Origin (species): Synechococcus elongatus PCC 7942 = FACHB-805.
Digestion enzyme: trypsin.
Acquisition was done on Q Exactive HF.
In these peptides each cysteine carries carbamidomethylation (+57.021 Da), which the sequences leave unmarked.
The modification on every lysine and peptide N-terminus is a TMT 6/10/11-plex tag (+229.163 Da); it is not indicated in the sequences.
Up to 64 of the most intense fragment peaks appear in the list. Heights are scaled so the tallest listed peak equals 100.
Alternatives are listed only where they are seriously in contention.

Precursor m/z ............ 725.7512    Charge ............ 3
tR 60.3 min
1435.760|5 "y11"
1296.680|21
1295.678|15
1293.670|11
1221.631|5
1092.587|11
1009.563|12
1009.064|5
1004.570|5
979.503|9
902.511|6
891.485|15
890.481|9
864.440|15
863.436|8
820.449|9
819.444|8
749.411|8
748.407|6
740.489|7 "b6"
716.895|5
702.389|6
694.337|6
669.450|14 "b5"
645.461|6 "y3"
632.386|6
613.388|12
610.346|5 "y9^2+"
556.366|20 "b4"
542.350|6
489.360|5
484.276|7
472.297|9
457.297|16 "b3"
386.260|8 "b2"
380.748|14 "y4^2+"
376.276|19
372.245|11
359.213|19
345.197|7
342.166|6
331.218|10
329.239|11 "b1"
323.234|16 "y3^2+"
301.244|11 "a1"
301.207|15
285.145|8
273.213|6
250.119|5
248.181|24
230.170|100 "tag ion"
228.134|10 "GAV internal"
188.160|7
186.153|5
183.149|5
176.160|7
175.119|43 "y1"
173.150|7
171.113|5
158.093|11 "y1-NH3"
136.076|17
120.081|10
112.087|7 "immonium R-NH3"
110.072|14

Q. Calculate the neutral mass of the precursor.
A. From (m/z − 1.00728) × 3 we get 2174.232 Da.

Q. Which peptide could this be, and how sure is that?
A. VGAVLASESSGLDDLKR
Probability correct: 0.99
Likely also present: ELFEAAIANSR/2 at m/z 725.40, with b2 472.30, y7 702.39, b4 748.41, b5 819.44, b6 890.48